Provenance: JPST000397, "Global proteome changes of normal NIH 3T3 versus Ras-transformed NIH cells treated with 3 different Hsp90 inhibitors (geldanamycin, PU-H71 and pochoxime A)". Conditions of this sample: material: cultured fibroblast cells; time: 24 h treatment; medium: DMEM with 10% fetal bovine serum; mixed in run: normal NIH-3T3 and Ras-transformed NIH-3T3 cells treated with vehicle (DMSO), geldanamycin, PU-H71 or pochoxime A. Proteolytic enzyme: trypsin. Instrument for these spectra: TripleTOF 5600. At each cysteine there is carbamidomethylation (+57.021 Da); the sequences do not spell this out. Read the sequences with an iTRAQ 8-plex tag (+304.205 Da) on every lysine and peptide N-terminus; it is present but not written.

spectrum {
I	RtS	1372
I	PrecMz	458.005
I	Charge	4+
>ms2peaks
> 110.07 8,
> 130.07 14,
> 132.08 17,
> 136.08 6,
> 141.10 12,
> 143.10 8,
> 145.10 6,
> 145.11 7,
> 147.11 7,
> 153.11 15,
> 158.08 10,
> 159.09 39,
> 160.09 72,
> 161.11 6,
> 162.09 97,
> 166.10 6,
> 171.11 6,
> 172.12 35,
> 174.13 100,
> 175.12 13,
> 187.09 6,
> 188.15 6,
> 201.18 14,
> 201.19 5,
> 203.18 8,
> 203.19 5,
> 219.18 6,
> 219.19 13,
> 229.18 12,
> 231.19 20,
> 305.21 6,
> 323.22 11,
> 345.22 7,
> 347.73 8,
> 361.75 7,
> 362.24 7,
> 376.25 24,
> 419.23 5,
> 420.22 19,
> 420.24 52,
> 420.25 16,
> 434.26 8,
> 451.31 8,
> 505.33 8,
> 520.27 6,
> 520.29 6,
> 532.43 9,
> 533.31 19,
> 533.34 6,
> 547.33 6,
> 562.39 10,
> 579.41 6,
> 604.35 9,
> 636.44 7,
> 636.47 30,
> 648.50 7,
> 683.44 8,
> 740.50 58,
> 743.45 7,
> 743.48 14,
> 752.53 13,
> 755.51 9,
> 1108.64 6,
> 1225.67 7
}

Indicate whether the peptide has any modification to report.
Modifications to report: none.

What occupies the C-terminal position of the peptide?
It is arginine (R).

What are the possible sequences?
DIAWTEDSKR
Estimated probability: 0.98

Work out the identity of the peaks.
159.09 imm. W | 175.12 y1 | 305.21 intact tag | 347.73 y3²⁺ | 420.24 b1 | 505.33 a2 | 520.29 y6²⁺ | 533.31 b2 | 604.35 b3